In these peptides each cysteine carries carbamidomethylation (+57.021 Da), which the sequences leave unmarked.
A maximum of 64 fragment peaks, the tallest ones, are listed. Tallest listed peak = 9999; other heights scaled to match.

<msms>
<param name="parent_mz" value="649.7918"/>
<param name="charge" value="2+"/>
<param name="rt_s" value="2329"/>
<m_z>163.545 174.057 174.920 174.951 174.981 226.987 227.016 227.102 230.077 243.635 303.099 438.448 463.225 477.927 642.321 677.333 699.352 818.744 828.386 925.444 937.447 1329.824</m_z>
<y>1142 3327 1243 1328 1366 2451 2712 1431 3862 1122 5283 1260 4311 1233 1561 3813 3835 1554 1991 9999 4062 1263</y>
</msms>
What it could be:
#1 (+42.01)-MEAPEGGGGGPAAR (prob. 90%)
Formula: C52H83N17O20S | Theoretical neutral mass: 1297.5721 Da | Precursor error: -2.3 ppm | Bonds covered: 6 of 13 | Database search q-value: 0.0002 | Source protein: Cyclin-Q (CCNQ, Q8N1B3) | Protein positions: 1-14 | Neutral mass: 1297.569 Da | Stretches of unproven order: G7-R14
Fragment assignments: 925.444 y11, 303.099 b2, 463.225 y11(2+), 699.352 y9, 174.057 b1, 828.386 y10, 642.321 y8, 227.102 int(PE)

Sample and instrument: This sample is of Homo sapiens origin. Sample details: treatment: bait: KAT6A-TIF2 fusion. The protease here was trypsin. The mass spectrometer used was Orbitrap Exploris 480, with HCD as the fragmentation method.